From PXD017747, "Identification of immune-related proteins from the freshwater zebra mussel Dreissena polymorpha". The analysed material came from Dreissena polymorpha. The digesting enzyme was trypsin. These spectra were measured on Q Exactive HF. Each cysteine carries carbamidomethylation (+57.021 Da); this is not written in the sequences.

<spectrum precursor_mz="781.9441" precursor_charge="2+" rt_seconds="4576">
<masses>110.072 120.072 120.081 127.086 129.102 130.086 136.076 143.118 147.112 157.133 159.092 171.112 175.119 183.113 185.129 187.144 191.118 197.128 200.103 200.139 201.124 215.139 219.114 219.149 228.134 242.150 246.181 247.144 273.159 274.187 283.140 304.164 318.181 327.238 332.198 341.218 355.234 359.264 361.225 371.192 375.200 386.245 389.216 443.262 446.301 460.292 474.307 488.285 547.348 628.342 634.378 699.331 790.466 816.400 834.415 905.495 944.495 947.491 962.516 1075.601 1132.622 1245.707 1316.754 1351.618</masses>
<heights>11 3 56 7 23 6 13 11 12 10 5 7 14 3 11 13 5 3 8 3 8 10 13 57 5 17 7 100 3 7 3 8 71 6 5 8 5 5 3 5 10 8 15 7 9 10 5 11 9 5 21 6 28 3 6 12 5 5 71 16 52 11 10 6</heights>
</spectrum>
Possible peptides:
1. VFALGIGDGVSTSLVK, 0.99
Formula: C71H119N17O22
Calculated mass: 1561.8716 Da
Explained intensity: 79%
Bond coverage: 13 of 15
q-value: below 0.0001
Protein's organism: Dreissena polymorpha
Precursor neutral mass: 1561.874 Da
Explained peaks:
120.081,Imm-F
129.102,y1-H2O+
130.086,y1-NH3+
143.118,int. LG-CO
147.112,y1+
157.133,int. AL-CO
171.112,int. LG
183.113,int. SL-H2O
185.129,int. AL
191.118,int. FA-CO
201.124,int. SL
219.114,int. FA
219.149,a2+
228.134,int. GIG
242.150,int. ALG
246.181,y2+
247.144,b2+
318.181,b3+
332.198,int. FAL
341.218,int. LGIG
355.234,int. ALGI
359.264,y3+
389.216,int. FALG
446.301,y4+
460.292,a5+
488.285,b5+
547.348,y5+
634.378,y6+
790.466,y8+
905.495,y9+
962.516,y10+
1075.601,y11+
1132.622,y12+
1245.707,y13+
1316.754,y14+